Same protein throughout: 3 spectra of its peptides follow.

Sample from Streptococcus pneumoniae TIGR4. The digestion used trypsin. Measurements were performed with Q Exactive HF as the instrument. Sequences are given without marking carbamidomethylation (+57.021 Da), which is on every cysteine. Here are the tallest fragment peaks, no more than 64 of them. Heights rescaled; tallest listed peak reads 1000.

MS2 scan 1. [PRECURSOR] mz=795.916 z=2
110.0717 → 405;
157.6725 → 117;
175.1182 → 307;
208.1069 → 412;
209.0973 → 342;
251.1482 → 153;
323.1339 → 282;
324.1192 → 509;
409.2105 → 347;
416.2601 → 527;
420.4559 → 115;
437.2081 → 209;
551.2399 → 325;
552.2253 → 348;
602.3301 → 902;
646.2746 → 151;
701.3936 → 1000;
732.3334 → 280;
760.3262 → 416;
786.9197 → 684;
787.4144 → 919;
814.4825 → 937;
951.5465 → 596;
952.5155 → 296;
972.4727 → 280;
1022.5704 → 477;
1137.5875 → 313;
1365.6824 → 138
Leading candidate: QPDLDAHLVGEGIAR [99%]
Peak assignments: 110.0717 (imm H), 175.1182 (y1+), 208.1069 (b2-H2O+), 251.1482 (internal HL), 323.1339 (b3-H2O+), 324.1192 (b3-NH3+), 416.2601 (y4+), 437.2081 (b4-NH3+), 551.2399 (b5-H2O+), 552.2253 (b5-NH3+), 602.3301 (y6+), 701.3936 (y7+), 760.3262 (b7-NH3+), 786.9197 (precursor-H2O++), 787.4144 (precursor-NH3++), 814.4825 (y8+), 951.5465 (y9+), 972.4727 (b9-NH3+), 1022.5704 (y10+), 1137.5875 (y11+)

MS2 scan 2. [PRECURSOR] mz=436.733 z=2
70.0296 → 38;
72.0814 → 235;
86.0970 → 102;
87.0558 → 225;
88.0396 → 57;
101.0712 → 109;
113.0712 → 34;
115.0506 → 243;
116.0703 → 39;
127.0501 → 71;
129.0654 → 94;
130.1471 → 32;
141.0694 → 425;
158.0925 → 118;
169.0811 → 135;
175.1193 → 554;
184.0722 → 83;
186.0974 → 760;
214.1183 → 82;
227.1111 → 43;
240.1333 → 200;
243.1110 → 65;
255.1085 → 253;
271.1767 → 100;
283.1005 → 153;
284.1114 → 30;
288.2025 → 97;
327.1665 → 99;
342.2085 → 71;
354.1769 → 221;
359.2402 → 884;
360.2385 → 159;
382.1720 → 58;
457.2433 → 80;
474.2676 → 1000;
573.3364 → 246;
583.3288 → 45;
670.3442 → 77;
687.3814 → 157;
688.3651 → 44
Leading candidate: GGANVDALR [99%]
Peak assignments: 72.0814 (imm V), 86.0970 (imm L/I), 87.0558 (a2+), 88.0396 (imm D), 101.0712 (internal GA-CO), 115.0506 (b2+), 129.0654 (internal GA), 158.0925 (a3+), 175.1193 (y1+), 214.1183 (internal NV), 243.1110 (internal GAN), 271.1767 (y2-NH3+), 283.1005 (b4-NH3+), 288.2025 (y2+), 359.2402 (y3+), 382.1720 (b5-NH3+), 457.2433 (y4-NH3+), 474.2676 (y4+), 573.3364 (y5+), 687.3814 (y6+)

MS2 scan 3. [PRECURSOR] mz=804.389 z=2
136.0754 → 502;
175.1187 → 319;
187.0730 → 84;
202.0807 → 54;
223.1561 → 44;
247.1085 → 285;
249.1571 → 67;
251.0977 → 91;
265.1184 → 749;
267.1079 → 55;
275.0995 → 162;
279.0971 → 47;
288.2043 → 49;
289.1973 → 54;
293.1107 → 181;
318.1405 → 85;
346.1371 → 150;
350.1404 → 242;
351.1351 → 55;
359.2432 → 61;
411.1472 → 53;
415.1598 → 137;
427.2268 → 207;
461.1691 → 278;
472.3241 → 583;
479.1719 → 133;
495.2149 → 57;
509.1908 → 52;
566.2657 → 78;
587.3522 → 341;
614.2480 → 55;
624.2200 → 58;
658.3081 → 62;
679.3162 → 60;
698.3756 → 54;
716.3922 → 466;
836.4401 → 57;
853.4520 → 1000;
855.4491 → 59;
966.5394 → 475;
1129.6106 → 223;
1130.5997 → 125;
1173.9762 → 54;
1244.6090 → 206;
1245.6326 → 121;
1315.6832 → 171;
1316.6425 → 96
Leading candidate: EYADYLHEDLAIR [99%]
Peak assignments: 136.0754 (imm Y), 175.1187 (y1+), 187.0730 (internal AD), 265.1184 (a2+), 267.1079 (internal HE), 275.0995 (b2-H2O+), 279.0971 (internal DY), 288.2043 (y2+), 293.1107 (b2+), 346.1371 (b3-H2O+), 359.2432 (y3+), 427.2268 (y7++), 461.1691 (b4-H2O+), 472.3241 (y4+), 479.1719 (b4+), 587.3522 (y5+), 624.2200 (b5-H2O+), 698.3756 (y6-H2O+), 716.3922 (y6+), 836.4401 (y7-NH3+), 853.4520 (y7+), 966.5394 (y8+), 1129.6106 (y9+), 1244.6090 (y10+), 1315.6832 (y11+)

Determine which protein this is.
Small ribosomal subunit protein uS3 (rpsC, P0A4C3).

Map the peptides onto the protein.
EYADYLHEDLAIR (27-39), GGANVDALR (79-87), QPDLDAHLVGEGIAR (107-121).

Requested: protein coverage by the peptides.
Out of 217 residues, 37; that is 17%.